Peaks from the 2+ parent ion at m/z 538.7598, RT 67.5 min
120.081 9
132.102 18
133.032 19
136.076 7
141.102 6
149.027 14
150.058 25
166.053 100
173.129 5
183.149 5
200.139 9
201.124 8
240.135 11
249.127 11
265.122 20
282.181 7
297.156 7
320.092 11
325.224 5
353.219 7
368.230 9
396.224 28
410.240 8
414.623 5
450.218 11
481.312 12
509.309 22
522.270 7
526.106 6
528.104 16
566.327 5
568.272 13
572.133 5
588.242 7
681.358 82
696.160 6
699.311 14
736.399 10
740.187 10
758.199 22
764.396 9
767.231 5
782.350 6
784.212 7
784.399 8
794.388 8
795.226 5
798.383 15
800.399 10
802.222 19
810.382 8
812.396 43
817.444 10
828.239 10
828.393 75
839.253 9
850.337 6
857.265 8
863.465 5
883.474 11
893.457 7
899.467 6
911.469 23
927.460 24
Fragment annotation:
* 166.05 = y1
* 265.12 = y2
* 282.18 = b3
* 353.22 = b4
* 410.24 = b5
* 509.31 = b6
* 566.33 = b7
* 681.36 = b8
* 812.40 = b9
* 911.47 = b10
* 201.12 = y2-CH4SO
* 794.39 = b9-H2O
* 893.46 = b10-H2O
* 183.15 = a2
* 325.22 = a4
* 481.31 = a6
* 784.40 = a9
* 883.47 = a10
* 240.14 = internal PAA
* 297.16 = internal PAAG
* 396.22 = internal PAAGV
Best hit: LPAAGVGDMVM[Oxidation], probability 0.95
Modifications: oxidation on M11; Chemical formula: C45H77N11O15S2; Mass error: +0.8 ppm; Explained intensity: 45%; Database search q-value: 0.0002; Protein's organism: Homo sapiens; Measured neutral mass: 1075.505 Da; Residues whose order the peaks leave open: L1-A3

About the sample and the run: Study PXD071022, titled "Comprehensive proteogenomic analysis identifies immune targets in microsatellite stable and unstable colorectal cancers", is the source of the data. The sample is from Homo sapiens. Sample conditions: material: primary tumor tissue (rectum); clinical group: rectum adenocarcinoma; extract: HLA class I peptides (W6/32 immunoprecipitation). Proteolytic digestion was not part of the sample preparation. Data were collected on Orbitrap Ascend.